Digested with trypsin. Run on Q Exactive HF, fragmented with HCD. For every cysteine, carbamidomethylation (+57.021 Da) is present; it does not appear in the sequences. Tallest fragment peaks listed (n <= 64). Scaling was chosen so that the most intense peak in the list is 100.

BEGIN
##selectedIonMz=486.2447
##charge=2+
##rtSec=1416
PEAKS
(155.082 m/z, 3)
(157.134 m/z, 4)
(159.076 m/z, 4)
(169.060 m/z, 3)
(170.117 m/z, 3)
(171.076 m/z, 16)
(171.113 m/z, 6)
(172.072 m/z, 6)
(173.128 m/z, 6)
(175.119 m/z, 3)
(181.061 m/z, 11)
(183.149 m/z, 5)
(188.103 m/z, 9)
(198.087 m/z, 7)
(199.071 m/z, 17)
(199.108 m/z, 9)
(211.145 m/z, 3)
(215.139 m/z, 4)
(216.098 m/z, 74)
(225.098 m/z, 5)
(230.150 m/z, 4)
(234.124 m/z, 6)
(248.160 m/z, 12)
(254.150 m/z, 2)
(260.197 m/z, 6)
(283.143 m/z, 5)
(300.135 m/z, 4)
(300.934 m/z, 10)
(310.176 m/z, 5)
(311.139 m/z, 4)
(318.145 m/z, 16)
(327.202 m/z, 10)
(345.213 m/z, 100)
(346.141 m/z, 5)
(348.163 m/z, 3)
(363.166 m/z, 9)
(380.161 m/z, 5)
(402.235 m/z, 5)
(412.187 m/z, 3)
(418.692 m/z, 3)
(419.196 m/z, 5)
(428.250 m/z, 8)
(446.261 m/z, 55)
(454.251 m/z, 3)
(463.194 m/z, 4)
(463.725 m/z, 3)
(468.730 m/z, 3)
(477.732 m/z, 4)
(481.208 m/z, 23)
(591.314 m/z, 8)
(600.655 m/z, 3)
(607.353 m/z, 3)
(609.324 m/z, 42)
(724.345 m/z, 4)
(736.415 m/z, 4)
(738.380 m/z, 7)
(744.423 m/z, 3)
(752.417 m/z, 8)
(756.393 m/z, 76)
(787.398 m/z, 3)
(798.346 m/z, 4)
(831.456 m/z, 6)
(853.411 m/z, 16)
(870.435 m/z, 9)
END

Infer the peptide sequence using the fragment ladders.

The neutral mass calculated from the precursor m/z 486.2447 and charge 2+ is 970.475 Da.

The y series goes from the C-terminus, and its starting value is water plus a proton (19.018):
y2 248.160: +229.142 = maybe K + T; order not shown
y3 345.213: +97.053 = P
y4 446.261: +101.048 = T
y5 609.324: +163.063 = Y
y6 756.393: +147.069 = F
y7 870.435: +114.042 = N
Whole peptide (MH+) minus the last y ion: 101.05 = T

Start at 1.007 (a proton) and follow the b series from the N-terminus:
b2 216.098: +215.091 = maybe N + T, or Q + S; order not shown
b3 363.166: +147.068 = F

Result: TNFYTP[gap 229.142], incomplete where a mass is shown.

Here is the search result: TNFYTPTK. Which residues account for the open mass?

229.142 = TK (calculated 229.143)
Peptide mass: 970.476 Da (calculated).

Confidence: 0.99
Ions assigned:
mz,ion
248.16,y2
345.21,y3
446.26,y4
609.32,y5
756.39,y6
870.44,y7
216.10,b2
363.17,b3
230.15,y2-H2O
327.20,y3-H2O
428.25,y4-H2O
591.31,y5-H2O
738.38,y6-H2O
853.41,y7-NH3
198.09,b2-H2O
199.07,b2-NH3
346.14,b3-NH3
188.10,a2
477.73,prec-NH3++
171.11,int(TP-CO)
199.11,int(TP)
283.14,int(FY-CO)
311.14,int(FY)
412.19,int(FYT)